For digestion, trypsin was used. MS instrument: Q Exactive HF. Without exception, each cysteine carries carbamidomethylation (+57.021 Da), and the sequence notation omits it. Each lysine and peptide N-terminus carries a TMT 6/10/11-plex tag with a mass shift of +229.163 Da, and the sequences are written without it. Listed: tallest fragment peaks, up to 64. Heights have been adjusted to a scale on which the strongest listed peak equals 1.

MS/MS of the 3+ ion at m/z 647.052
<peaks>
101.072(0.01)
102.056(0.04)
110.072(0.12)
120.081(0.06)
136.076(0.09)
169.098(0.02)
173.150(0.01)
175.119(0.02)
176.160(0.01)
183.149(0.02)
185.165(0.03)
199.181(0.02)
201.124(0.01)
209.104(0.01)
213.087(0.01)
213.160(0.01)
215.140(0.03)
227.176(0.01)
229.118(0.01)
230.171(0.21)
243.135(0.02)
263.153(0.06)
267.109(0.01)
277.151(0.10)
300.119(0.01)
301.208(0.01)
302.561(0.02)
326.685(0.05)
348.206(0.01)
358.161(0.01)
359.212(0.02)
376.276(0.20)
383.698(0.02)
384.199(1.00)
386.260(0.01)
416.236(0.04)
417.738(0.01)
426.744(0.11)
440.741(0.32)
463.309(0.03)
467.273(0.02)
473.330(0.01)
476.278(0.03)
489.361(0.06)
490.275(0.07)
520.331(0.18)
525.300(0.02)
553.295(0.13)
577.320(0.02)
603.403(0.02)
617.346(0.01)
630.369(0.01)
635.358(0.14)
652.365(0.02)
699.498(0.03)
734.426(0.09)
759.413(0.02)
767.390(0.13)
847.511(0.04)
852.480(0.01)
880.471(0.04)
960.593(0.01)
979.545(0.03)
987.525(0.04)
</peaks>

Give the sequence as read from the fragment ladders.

Neutral mass 1938.134 Da (precursor m/z 647.052, 3+).

y ladder (C-terminus first), start = water + proton (19.018):
y1 376.276: +357.258 = K(+229.16)
y2 463.309: +87.033 = S
y3 520.331: +57.022 = G
y4 635.358: +115.027 = D
y5 734.426: +99.068 = V
y6 847.511: +113.085 = L/I
y7 960.593: +113.082 = L/I
End of the y ladder to MH+: 978.55 = a gap, left open

b series, N-terminal residue first, counted from a proton (1.007):
b1 359.212: +358.205 = E with the terminal +229.16
b2 416.236: +57.024 = G
b3 553.295: +137.059 = H
b4 652.365: +99.070 = V
b5 767.390: +115.025 = D
b6 880.471: +113.081 = L/I
b7 979.545: +99.074 = V

The matched peptide is EGHVDLVLLVDGSK, calculated mass 1938.119 Da. Note that the steps do not separate L from I.

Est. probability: 99%
Peak identities: E immonium 102.056, H immonium 110.072, internal LV-28 185.165, internal LL-28 199.181, internal DL-28 201.124, internal LV 213.160, internal LL 227.176, internal DL 229.118, cleaved tag 230.171, b3^2 277.151, b4^2 326.685, b1 359.212, y1 376.276, b5^2 384.199, b2 416.236, b6^2 440.741, y2 463.309, b7^2 490.275, y3 520.331, a3 525.300, b3 553.295, y4-18 617.346, y4 635.358, b4 652.365, y5 734.426, b5 767.390, y6 847.511, a6 852.480, b6 880.471, y7 960.593, b7 979.545